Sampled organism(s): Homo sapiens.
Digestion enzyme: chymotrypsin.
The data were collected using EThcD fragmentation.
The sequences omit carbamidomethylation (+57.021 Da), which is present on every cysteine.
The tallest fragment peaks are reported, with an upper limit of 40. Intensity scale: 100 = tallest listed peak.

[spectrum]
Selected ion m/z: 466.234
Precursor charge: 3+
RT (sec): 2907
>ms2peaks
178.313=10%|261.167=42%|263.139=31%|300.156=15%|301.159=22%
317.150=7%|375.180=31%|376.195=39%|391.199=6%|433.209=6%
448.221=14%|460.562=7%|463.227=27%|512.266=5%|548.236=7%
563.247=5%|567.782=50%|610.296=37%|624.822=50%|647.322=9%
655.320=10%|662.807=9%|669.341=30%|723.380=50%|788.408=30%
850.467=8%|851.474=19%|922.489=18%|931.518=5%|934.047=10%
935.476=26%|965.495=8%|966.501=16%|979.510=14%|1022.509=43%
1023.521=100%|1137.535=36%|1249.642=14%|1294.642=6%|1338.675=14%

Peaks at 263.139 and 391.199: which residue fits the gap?
Taking the difference yields 128.060, in agreement with glutamine (Q), residue mass 128.059.

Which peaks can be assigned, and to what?
263.139 (y2); 391.199 (y3); 448.221 (y4); 563.247 (y5); 375.180 (z3); 788.408 (z7); 935.476 (z8); 1022.509 (z9); 1137.535 (z10); 647.322 (z11^2+); 567.782 (b10^2+); 261.167 (c2); 376.195 (c3); 463.227 (c4); 610.296 (c5); 723.380 (c6); 851.474 (c7); 966.501 (c8); 1023.521 (c9); 512.266 (c9^2+); 624.822 (c11^2+); 433.209 (z4+H); 548.236 (z5+H); 1294.642 (z11+H); 850.467 (c7-H); 965.495 (c8-H); 460.562 (parent-NH3^3+)

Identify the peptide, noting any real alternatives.
  SRDSFLKDGQPF (prob. 99%)

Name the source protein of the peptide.
Beta-galactosidase (GLB1, P16278), residues 37 to 48.

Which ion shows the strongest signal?
You are looking at c9 at m/z 1023.521, which corresponds to the first 9 residues (SRDSFLKDG), charge 1+.

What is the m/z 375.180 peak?
The ion z3 gives the peak at m/z 375.180; it corresponds to the last 3 residues (QPF), charge 1+.